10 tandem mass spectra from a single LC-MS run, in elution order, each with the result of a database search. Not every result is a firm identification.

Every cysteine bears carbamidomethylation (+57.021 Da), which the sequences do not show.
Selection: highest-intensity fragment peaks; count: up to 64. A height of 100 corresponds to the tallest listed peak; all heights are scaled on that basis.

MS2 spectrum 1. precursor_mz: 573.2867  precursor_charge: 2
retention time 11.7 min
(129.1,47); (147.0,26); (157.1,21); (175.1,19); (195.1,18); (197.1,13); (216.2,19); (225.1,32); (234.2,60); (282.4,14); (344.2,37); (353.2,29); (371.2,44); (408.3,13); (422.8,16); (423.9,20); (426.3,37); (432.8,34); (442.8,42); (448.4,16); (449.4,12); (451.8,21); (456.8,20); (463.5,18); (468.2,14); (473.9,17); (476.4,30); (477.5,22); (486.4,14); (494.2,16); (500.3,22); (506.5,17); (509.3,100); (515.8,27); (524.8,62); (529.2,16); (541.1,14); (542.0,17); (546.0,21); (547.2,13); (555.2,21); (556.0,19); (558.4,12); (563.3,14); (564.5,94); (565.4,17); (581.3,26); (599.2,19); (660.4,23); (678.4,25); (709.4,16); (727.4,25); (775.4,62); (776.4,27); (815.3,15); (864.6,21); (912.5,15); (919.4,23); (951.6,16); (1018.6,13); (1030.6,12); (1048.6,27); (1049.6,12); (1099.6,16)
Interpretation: PPSHQLDHSK (99%)
Modifications: none | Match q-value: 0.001 | Precursor neutral mass: 1144.559 Da | Order taken from the database: none
Peak identities:
(129.1,47) "y1-H2O"; (147.0,26) "y1"; (157.1,21) "unassigned"; (175.1,19) "unassigned"; (195.1,18) "b2"; (197.1,13) "unassigned"; (216.2,19) "y2-H2O"; (225.1,32) "unassigned"; (234.2,60) "y2"; (282.4,14) "unassigned"; (344.2,37) "unassigned"; (353.2,29) "y3-H2O"; (371.2,44) "y3"; (408.3,13) "unassigned"; (422.8,16) "unassigned"; (423.9,20) "unassigned"; (426.3,37) "unassigned"; (432.8,34) "y7++"; (442.8,42) "unassigned"; (448.4,16) "unassigned"; (449.4,12) "unassigned"; (451.8,21) "unassigned"; (456.8,20) "unassigned"; (463.5,18) "unassigned"; (468.2,14) "y4-H2O"; (473.9,17) "unassigned"; (476.4,30) "y8++"; (477.5,22) "unassigned"; (486.4,14) "y4"; (494.2,16) "unassigned"; (500.3,22) "unassigned"; (506.5,17) "unassigned"; (509.3,100) "unassigned"; (515.8,27) "unassigned"; (524.8,62) "y9++"; (529.2,16) "b5-H2O"; (541.1,14) "unassigned"; (542.0,17) "unassigned"; (546.0,21) "unassigned"; (547.2,13) "unassigned"; (555.2,21) "unassigned"; (556.0,19) "unassigned"; (558.4,12) "unassigned"; (563.3,14) "unassigned"; (564.5,94) "precursor-H2O++"; (565.4,17) "unassigned"; (581.3,26) "y5-H2O"; (599.2,19) "y5"; (660.4,23) "b6"; (678.4,25) "unassigned"; (709.4,16) "y6-H2O"; (727.4,25) "y6"; (775.4,62) "b7"; (776.4,27) "b7 iso1"; (815.3,15) "unassigned"; (864.6,21) "y7"; (912.5,15) "b8"; (919.4,23) "unassigned"; (951.6,16) "y8"; (1018.6,13) "unassigned"; (1030.6,12) "unassigned"; (1048.6,27) "y9"; (1049.6,12) "y9 iso1"; (1099.6,16) "unassigned"

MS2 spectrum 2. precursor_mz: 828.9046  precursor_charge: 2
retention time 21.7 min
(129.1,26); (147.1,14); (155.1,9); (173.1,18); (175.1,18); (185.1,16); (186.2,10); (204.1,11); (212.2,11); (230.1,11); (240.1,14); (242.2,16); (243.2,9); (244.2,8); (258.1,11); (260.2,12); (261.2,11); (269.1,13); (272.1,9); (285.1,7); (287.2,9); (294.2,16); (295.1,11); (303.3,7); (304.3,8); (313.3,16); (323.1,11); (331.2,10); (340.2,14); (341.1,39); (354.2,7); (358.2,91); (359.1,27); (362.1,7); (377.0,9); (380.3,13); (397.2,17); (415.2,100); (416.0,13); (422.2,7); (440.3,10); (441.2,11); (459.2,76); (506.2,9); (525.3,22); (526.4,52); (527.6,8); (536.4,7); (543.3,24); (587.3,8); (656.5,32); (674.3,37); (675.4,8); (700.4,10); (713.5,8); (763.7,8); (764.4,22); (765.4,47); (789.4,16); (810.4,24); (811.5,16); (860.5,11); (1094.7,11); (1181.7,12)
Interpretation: SSTTVSSFAN(deam)SKPGSAK (99%)
Modifications: deamidation on N10 | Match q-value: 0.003 | Precursor neutral mass: 1655.795 Da | Order taken from the database: S6-F8, G14-K17
Peak identities:
(129.1,26) "y1-H2O"; (147.1,14) "y1 or a2"; (155.1,9) "unassigned"; (173.1,18) "unassigned"; (175.1,18) "b2"; (185.1,16) "unassigned"; (186.2,10) "unassigned"; (204.1,11) "unassigned"; (212.2,11) "unassigned"; (230.1,11) "unassigned"; (240.1,14) "unassigned"; (242.2,16) "unassigned"; (243.2,9) "unassigned"; (244.2,8) "unassigned"; (258.1,11) "b3-H2O"; (260.2,12) "unassigned"; (261.2,11) "unassigned"; (269.1,13) "unassigned"; (272.1,9) "unassigned"; (285.1,7) "unassigned"; (287.2,9) "y3-H2O"; (294.2,16) "unassigned"; (295.1,11) "unassigned"; (303.3,7) "unassigned"; (304.3,8) "unassigned"; (313.3,16) "unassigned"; (323.1,11) "unassigned"; (331.2,10) "unassigned"; (340.2,14) "unassigned"; (341.1,39) "unassigned"; (354.2,7) "unassigned"; (358.2,91) "unassigned"; (359.1,27) "unassigned"; (362.1,7) "y4"; (377.0,9) "b4"; (380.3,13) "unassigned"; (397.2,17) "unassigned"; (415.2,100) "unassigned"; (416.0,13) "unassigned"; (422.2,7) "unassigned"; (440.3,10) "unassigned"; (441.2,11) "y5-H2O"; (459.2,76) "y5"; (506.2,9) "unassigned"; (525.3,22) "unassigned"; (526.4,52) "unassigned"; (527.6,8) "unassigned"; (536.4,7) "unassigned"; (543.3,24) "unassigned"; (587.3,8) "y6"; (656.5,32) "unassigned"; (674.3,37) "y7"; (675.4,8) "y7 iso1"; (700.4,10) "unassigned"; (713.5,8) "unassigned"; (763.7,8) "unassigned"; (764.4,22) "unassigned"; (765.4,47) "unassigned"; (789.4,16) "y8"; (810.4,24) "unassigned"; (811.5,16) "unassigned"; (860.5,11) "y9"; (1094.7,11) "unassigned"; (1181.7,12) "y12"

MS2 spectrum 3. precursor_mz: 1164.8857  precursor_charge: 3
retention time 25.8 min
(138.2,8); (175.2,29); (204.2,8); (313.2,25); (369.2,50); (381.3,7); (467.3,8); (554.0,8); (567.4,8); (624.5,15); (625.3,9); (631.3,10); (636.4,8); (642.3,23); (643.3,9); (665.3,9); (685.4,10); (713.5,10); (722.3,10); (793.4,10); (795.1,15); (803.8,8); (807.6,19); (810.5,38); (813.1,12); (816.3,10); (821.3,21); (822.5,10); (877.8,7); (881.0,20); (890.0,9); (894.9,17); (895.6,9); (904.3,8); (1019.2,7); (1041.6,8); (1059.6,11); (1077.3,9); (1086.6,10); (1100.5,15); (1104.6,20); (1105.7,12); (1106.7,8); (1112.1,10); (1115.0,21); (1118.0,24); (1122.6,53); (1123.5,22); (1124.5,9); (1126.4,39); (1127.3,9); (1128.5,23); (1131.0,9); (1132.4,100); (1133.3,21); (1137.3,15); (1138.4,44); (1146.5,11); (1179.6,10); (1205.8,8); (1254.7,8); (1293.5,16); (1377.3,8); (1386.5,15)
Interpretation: RRS(ph)LEPAENVHGAGGGAFPASQTPSKPASADGHR (90%)
Modifications: phosphorylation on S3 | Precursor neutral mass: 3491.635 Da | Order taken from the database: S3-E5, P6-N9, G12-A17, P19-T23, P24-K26, P27-A28, S29-D31, G32-H33
Peak identities:
(138.2,8) "unassigned"; (175.2,29) "y1"; (204.2,8) "unassigned"; (313.2,25) "b2"; (369.2,50) "y3"; (381.3,7) "unassigned"; (467.3,8) "unassigned"; (554.0,8) "unassigned"; (567.4,8) "b9++"; (624.5,15) "unassigned"; (625.3,9) "unassigned"; (631.3,10) "unassigned"; (636.4,8) "b11-H3PO4++"; (642.3,23) "y6"; (643.3,9) "y6 iso1"; (665.3,9) "unassigned"; (685.4,10) "b11++"; (713.5,10) "unassigned"; (722.3,10) "b5"; (793.4,10) "y8-NH3"; (795.1,15) "unassigned"; (803.8,8) "y16++"; (807.6,19) "unassigned"; (810.5,38) "y8"; (813.1,12) "unassigned"; (816.3,10) "unassigned"; (821.3,21) "unassigned"; (822.5,10) "unassigned"; (877.8,7) "y17++"; (881.0,20) "unassigned"; (890.0,9) "unassigned"; (894.9,17) "b18-H3PO4++ or b27-H3PO4+++"; (895.6,9) "unassigned"; (904.3,8) "unassigned"; (1019.2,7) "b20-H2O++"; (1041.6,8) "unassigned"; (1059.6,11) "unassigned"; (1077.3,9) "unassigned"; (1086.6,10) "b22-H3PO4++"; (1100.5,15) "unassigned"; (1104.6,20) "unassigned"; (1105.7,12) "unassigned"; (1106.7,8) "unassigned"; (1112.1,10) "unassigned"; (1115.0,21) "unassigned"; (1118.0,24) "unassigned"; (1122.6,53) "y11"; (1123.5,22) "y11 iso1"; (1124.5,9) "unassigned"; (1126.4,39) "b22-H2O++"; (1127.3,9) "unassigned"; (1128.5,23) "unassigned"; (1131.0,9) "y24++"; (1132.4,100) "precursor-H3PO4+++"; (1133.3,21) "unassigned"; (1137.3,15) "b23-H3PO4++"; (1138.4,44) "unassigned"; (1146.5,11) "unassigned"; (1179.6,10) "unassigned"; (1205.8,8) "unassigned"; (1254.7,8) "unassigned"; (1293.5,16) "unassigned"; (1377.3,8) "unassigned"; (1386.5,15) "y29++"

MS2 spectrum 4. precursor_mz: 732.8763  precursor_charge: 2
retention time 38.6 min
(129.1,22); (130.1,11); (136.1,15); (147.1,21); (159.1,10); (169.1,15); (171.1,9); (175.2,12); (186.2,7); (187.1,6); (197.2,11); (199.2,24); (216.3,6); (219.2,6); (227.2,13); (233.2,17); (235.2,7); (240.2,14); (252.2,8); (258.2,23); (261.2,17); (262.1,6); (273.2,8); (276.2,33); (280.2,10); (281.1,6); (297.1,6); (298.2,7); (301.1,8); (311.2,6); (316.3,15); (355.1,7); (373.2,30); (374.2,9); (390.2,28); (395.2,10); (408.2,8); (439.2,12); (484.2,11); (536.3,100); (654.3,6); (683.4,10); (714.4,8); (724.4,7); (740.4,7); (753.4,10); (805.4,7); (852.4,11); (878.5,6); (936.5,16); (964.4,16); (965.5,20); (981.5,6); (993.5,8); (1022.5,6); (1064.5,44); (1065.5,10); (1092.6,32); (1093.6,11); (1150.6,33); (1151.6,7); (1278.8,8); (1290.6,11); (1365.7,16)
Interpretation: unassigned
Precursor neutral mass: 1463.738 Da

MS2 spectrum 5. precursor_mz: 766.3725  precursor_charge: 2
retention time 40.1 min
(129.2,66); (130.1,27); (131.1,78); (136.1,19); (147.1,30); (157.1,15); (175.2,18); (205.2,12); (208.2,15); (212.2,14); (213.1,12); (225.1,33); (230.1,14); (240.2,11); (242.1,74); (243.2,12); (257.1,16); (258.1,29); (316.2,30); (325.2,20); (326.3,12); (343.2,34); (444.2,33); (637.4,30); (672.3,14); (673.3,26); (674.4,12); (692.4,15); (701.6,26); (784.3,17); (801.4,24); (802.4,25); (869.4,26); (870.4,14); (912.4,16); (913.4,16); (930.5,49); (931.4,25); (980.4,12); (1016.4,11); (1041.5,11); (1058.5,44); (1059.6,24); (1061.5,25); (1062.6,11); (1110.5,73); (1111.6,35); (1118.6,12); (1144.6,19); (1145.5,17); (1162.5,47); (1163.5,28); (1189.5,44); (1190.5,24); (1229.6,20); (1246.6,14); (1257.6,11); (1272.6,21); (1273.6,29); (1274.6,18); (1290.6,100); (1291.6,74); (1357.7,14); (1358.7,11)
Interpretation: LQTMKEELDFQK + a sodium ion in place of a proton (+21.982 Da) (site open) (90%)
Precursor neutral mass: 1530.730 Da
Peak identities:
(129.2,66) "y1-H2O"; (130.1,27) "unassigned"; (131.1,78) "unassigned"; (136.1,19) "unassigned"; (147.1,30) "y1"; (157.1,15) "unassigned"; (175.2,18) "unassigned"; (205.2,12) "unassigned"; (208.2,15) "unassigned"; (212.2,14) "unassigned"; (213.1,12) "unassigned"; (225.1,33) "b2-NH3"; (230.1,14) "unassigned"; (240.2,11) "unassigned"; (242.1,74) "b2"; (243.2,12) "unassigned"; (257.1,16) "y2-H2O"; (258.1,29) "y2-NH3"; (316.2,30) "unassigned"; (325.2,20) "b3-H2O"; (326.3,12) "unassigned"; (343.2,34) "b3"; (444.2,33) "unassigned"; (637.4,30) "unassigned"; (672.3,14) "y5"; (673.3,26) "unassigned"; (674.4,12) "unassigned"; (692.4,15) "unassigned"; (701.6,26) "unassigned"; (784.3,17) "y6-NH3"; (801.4,24) "y6"; (802.4,25) "unassigned"; (869.4,26) "unassigned"; (870.4,14) "unassigned"; (912.4,16) "y7-H2O"; (913.4,16) "y7-NH3"; (930.5,49) "y7"; (931.4,25) "y7 iso1"; (980.4,12) "unassigned"; (1016.4,11) "unassigned"; (1041.5,11) "y8-NH3"; (1058.5,44) "y8"; (1059.6,24) "y8 iso1"; (1061.5,25) "unassigned"; (1062.6,11) "unassigned"; (1110.5,73) "b9"; (1111.6,35) "b9 iso1"; (1118.6,12) "unassigned"; (1144.6,19) "unassigned"; (1145.5,17) "unassigned"; (1162.5,47) "unassigned"; (1163.5,28) "unassigned"; (1189.5,44) "y9"; (1190.5,24) "y9 iso1"; (1229.6,20) "a10"; (1246.6,14) "unassigned"; (1257.6,11) "b10"; (1272.6,21) "y10-H2O"; (1273.6,29) "y10-NH3"; (1274.6,18) "y10-NH3 iso1"; (1290.6,100) "y10"; (1291.6,74) "y10 iso1"; (1357.7,14) "a11"; (1358.7,11) "unassigned"

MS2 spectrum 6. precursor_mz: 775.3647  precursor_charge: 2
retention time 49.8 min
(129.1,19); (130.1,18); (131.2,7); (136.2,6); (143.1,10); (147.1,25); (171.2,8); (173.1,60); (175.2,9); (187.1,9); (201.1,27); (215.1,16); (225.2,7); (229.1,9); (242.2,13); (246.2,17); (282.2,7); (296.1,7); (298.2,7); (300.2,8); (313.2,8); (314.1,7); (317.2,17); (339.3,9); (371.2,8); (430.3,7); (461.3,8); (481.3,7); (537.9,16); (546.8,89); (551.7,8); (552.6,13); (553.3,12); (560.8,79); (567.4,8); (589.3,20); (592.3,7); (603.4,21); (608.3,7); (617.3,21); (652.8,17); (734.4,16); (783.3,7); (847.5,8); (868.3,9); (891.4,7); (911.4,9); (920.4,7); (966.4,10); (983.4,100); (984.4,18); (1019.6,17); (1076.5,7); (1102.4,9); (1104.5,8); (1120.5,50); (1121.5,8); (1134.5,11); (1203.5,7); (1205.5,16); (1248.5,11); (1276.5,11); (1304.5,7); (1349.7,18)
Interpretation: SLTNDWEDHLAVK with a sodium ion in place of a proton (+21.982 Da) (unlocalised) (90%)
Precursor neutral mass: 1548.715 Da
Peak identities:
(129.1,19) "y1-H2O"; (130.1,18) "unassigned"; (131.2,7) "unassigned"; (136.2,6) "unassigned"; (143.1,10) "unassigned"; (147.1,25) "y1"; (171.2,8) "unassigned"; (173.1,60) "a2"; (175.2,9) "unassigned"; (187.1,9) "unassigned"; (201.1,27) "b2"; (215.1,16) "unassigned"; (225.2,7) "unassigned"; (229.1,9) "y2-NH3"; (242.2,13) "unassigned"; (246.2,17) "y2"; (282.2,7) "unassigned"; (296.1,7) "unassigned"; (298.2,7) "unassigned"; (300.2,8) "y3-NH3"; (313.2,8) "unassigned"; (314.1,7) "unassigned"; (317.2,17) "y3"; (339.3,9) "unassigned"; (371.2,8) "unassigned"; (430.3,7) "y4"; (461.3,8) "unassigned"; (481.3,7) "unassigned"; (537.9,16) "unassigned"; (546.8,89) "unassigned"; (551.7,8) "unassigned"; (552.6,13) "unassigned"; (553.3,12) "unassigned"; (560.8,79) "b9++"; (567.4,8) "y5"; (589.3,20) "unassigned"; (592.3,7) "unassigned"; (603.4,21) "unassigned"; (608.3,7) "unassigned"; (617.3,21) "b10++"; (652.8,17) "b11++"; (734.4,16) "unassigned"; (783.3,7) "unassigned"; (847.5,8) "unassigned"; (868.3,9) "unassigned"; (891.4,7) "unassigned"; (911.4,9) "unassigned"; (920.4,7) "unassigned"; (966.4,10) "b8-NH3"; (983.4,100) "b8"; (984.4,18) "b8 iso1"; (1019.6,17) "y8"; (1076.5,7) "unassigned"; (1102.4,9) "b9-H2O"; (1104.5,8) "unassigned"; (1120.5,50) "b9"; (1121.5,8) "b9 iso1"; (1134.5,11) "y9"; (1203.5,7) "unassigned"; (1205.5,16) "a10"; (1248.5,11) "y10"; (1276.5,11) "a11"; (1304.5,7) "b11"; (1349.7,18) "y11"

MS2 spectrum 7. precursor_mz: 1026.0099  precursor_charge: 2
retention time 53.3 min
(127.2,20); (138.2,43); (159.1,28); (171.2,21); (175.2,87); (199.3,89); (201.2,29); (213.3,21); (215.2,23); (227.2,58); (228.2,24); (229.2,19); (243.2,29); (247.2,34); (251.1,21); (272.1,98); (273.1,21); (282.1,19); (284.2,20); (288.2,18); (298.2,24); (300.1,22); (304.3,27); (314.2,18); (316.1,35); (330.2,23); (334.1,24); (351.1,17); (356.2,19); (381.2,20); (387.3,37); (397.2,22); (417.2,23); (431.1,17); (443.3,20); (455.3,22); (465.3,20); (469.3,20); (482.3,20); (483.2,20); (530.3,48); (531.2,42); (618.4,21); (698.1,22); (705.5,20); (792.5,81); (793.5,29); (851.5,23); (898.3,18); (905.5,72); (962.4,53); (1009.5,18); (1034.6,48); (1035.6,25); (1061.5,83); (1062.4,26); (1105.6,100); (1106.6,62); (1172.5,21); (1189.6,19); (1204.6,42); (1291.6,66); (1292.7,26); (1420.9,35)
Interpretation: LLESSTESVAEISSNSLER (99%)
Modifications: none | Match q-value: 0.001 | Precursor neutral mass: 2050.005 Da | Order taken from the database: N15-S16
Peak identities:
(127.2,20) "unassigned"; (138.2,43) "unassigned"; (159.1,28) "unassigned"; (171.2,21) "unassigned"; (175.2,87) "y1"; (199.3,89) "a2"; (201.2,29) "unassigned"; (213.3,21) "unassigned"; (215.2,23) "unassigned"; (227.2,58) "b2"; (228.2,24) "unassigned"; (229.2,19) "unassigned"; (243.2,29) "unassigned"; (247.2,34) "unassigned"; (251.1,21) "unassigned"; (272.1,98) "unassigned"; (273.1,21) "unassigned"; (282.1,19) "unassigned"; (284.2,20) "unassigned"; (288.2,18) "unassigned"; (298.2,24) "unassigned"; (300.1,22) "unassigned"; (304.3,27) "y2"; (314.2,18) "unassigned"; (316.1,35) "unassigned"; (330.2,23) "unassigned"; (334.1,24) "unassigned"; (351.1,17) "unassigned"; (356.2,19) "b3"; (381.2,20) "unassigned"; (387.3,37) "unassigned"; (397.2,22) "unassigned"; (417.2,23) "y3"; (431.1,17) "unassigned"; (443.3,20) "b4"; (455.3,22) "unassigned"; (465.3,20) "unassigned"; (469.3,20) "unassigned"; (482.3,20) "unassigned"; (483.2,20) "unassigned"; (530.3,48) "b5"; (531.2,42) "unassigned"; (618.4,21) "y5"; (698.1,22) "unassigned"; (705.5,20) "y6"; (792.5,81) "y7"; (793.5,29) "y7 iso1"; (851.5,23) "unassigned"; (898.3,18) "unassigned"; (905.5,72) "y8"; (962.4,53) "unassigned"; (1009.5,18) "unassigned"; (1034.6,48) "y9"; (1035.6,25) "y9 iso1"; (1061.5,83) "unassigned"; (1062.4,26) "unassigned"; (1105.6,100) "y10"; (1106.6,62) "y10 iso1"; (1172.5,21) "unassigned"; (1189.6,19) "unassigned"; (1204.6,42) "y11"; (1291.6,66) "y12"; (1292.7,26) "y12 iso1"; (1420.9,35) "y13"

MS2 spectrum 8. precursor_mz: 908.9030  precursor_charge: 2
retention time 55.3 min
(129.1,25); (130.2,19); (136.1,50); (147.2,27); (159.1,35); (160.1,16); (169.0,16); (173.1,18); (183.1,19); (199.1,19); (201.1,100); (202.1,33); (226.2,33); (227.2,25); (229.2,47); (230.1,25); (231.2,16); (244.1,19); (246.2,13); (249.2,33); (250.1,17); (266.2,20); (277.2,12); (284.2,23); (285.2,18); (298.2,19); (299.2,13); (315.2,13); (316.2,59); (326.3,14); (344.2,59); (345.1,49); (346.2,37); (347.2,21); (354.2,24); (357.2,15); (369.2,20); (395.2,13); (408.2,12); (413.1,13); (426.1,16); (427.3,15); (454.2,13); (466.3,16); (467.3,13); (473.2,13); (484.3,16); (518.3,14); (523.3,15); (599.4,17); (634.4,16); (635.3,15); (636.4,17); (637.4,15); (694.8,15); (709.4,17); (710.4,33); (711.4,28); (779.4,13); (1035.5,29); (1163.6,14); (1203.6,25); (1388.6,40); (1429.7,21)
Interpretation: AEDIPQMDDAFSQTVK plus a sodium ion in place of a proton (+21.982 Da), site not determined (90%)
Precursor neutral mass: 1815.791 Da
Peak identities:
(129.1,25) "y1-H2O"; (130.2,19) "unassigned"; (136.1,50) "unassigned"; (147.2,27) "y1"; (159.1,35) "unassigned"; (160.1,16) "unassigned"; (169.0,16) "unassigned"; (173.1,18) "a2"; (183.1,19) "b2-H2O"; (199.1,19) "unassigned"; (201.1,100) "b2"; (202.1,33) "unassigned"; (226.2,33) "unassigned"; (227.2,25) "unassigned"; (229.2,47) "y2-NH3"; (230.1,25) "unassigned"; (231.2,16) "unassigned"; (244.1,19) "unassigned"; (246.2,13) "y2"; (249.2,33) "unassigned"; (250.1,17) "unassigned"; (266.2,20) "unassigned"; (277.2,12) "unassigned"; (284.2,23) "unassigned"; (285.2,18) "unassigned"; (298.2,19) "b3-H2O"; (299.2,13) "unassigned"; (315.2,13) "unassigned"; (316.2,59) "b3"; (326.3,14) "unassigned"; (344.2,59) "unassigned"; (345.1,49) "unassigned"; (346.2,37) "unassigned"; (347.2,21) "unassigned"; (354.2,24) "unassigned"; (357.2,15) "unassigned"; (369.2,20) "unassigned"; (395.2,13) "unassigned"; (408.2,12) "unassigned"; (413.1,13) "unassigned"; (426.1,16) "unassigned"; (427.3,15) "unassigned"; (454.2,13) "unassigned"; (466.3,16) "unassigned"; (467.3,13) "unassigned"; (473.2,13) "unassigned"; (484.3,16) "unassigned"; (518.3,14) "unassigned"; (523.3,15) "unassigned"; (599.4,17) "unassigned"; (634.4,16) "unassigned"; (635.3,15) "unassigned"; (636.4,17) "b6-H2O"; (637.4,15) "unassigned"; (694.8,15) "y12++"; (709.4,17) "y6"; (710.4,33) "unassigned"; (711.4,28) "unassigned"; (779.4,13) "unassigned"; (1035.5,29) "unassigned"; (1163.6,14) "y10"; (1203.6,25) "unassigned"; (1388.6,40) "y12"; (1429.7,21) "unassigned"

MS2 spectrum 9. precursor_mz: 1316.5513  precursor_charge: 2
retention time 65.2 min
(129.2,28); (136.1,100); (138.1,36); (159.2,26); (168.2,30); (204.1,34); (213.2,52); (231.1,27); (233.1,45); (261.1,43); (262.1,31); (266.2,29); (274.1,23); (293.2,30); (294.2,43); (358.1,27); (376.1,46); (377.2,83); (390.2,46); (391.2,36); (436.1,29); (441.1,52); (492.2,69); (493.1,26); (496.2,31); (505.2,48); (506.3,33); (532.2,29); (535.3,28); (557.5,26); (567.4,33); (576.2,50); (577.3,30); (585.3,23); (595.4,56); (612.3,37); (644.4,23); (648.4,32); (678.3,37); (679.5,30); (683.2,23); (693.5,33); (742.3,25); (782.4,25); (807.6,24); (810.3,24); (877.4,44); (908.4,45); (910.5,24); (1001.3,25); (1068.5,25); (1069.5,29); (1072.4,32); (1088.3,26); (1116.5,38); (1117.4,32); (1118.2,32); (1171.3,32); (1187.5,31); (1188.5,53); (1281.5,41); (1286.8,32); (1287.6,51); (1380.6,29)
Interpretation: DPYEACDGAHAVVICTEWDM(ox)FK with an M+2 precursor (99%)
Modifications: oxidation on M20 | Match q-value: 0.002 | Precursor neutral mass: 2631.088 Da (M+2 peak) | Order taken from the database: D1-P2, C6-G8, A9-H10, I14-E17, W18-D19, F21-K22
Peak identities:
(129.2,28) "y1-H2O"; (136.1,100) "Y immonium"; (138.1,36) "unassigned"; (159.2,26) "W immonium"; (168.2,30) "unassigned"; (204.1,34) "unassigned"; (213.2,52) "b2"; (231.1,27) "unassigned"; (233.1,45) "unassigned"; (261.1,43) "unassigned"; (262.1,31) "unassigned"; (266.2,29) "unassigned"; (274.1,23) "unassigned"; (293.2,30) "unassigned"; (294.2,43) "y2"; (358.1,27) "b3-H2O"; (376.1,46) "b3"; (377.2,83) "unassigned"; (390.2,46) "unassigned"; (391.2,36) "unassigned"; (436.1,29) "unassigned"; (441.1,52) "y3"; (492.2,69) "unassigned"; (493.1,26) "unassigned"; (496.2,31) "unassigned"; (505.2,48) "b4"; (506.3,33) "unassigned"; (532.2,29) "unassigned"; (535.3,28) "unassigned"; (557.5,26) "unassigned"; (567.4,33) "unassigned"; (576.2,50) "b5"; (577.3,30) "unassigned"; (585.3,23) "unassigned"; (595.4,56) "unassigned"; (612.3,37) "unassigned"; (644.4,23) "unassigned"; (648.4,32) "unassigned"; (678.3,37) "unassigned"; (679.5,30) "unassigned"; (683.2,23) "unassigned"; (693.5,33) "b13++"; (742.3,25) "y5"; (782.4,25) "unassigned"; (807.6,24) "unassigned"; (810.3,24) "unassigned"; (877.4,44) "unassigned"; (908.4,45) "b8"; (910.5,24) "unassigned"; (1001.3,25) "unassigned"; (1068.5,25) "unassigned"; (1069.5,29) "unassigned"; (1072.4,32) "unassigned"; (1088.3,26) "unassigned"; (1116.5,38) "b10"; (1117.4,32) "b10 iso1"; (1118.2,32) "unassigned"; (1171.3,32) "unassigned"; (1187.5,31) "b11"; (1188.5,53) "unassigned"; (1281.5,41) "unassigned"; (1286.8,32) "unassigned"; (1287.6,51) "unassigned"; (1380.6,29) "unassigned"

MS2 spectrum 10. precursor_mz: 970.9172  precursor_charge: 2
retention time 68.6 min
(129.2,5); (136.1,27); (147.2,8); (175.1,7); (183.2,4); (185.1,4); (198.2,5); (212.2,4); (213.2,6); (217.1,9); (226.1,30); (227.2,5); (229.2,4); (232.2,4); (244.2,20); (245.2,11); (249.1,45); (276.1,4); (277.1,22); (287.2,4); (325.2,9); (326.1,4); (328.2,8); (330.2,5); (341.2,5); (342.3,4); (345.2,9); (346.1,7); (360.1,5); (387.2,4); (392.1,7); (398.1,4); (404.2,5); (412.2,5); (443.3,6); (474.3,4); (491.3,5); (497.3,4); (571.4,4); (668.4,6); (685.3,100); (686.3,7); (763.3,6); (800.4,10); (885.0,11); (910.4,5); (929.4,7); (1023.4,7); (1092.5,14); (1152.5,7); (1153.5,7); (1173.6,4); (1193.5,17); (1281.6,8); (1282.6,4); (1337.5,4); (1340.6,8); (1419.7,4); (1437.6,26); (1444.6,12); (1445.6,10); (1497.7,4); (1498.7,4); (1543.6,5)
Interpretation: none found
Precursor neutral mass: 1939.820 Da

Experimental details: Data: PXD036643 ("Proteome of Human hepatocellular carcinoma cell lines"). The sample was prepared from Homo sapiens. Conditions of this sample: run type: fraction series; strain: HCCLM3; material: cultured cells; health: hepatocellular carcinoma; medium: DMEM with 10% fetal bovine serum; extract: whole-cell lysate tryptic peptides, high-pH reversed-phase fractionated; fraction: 3. Proteins were proteolysed with trypsin. Fragment spectra were generated by HCD and measured on Q Exactive HF. Fragment m/z values are accurate only to about 0.5.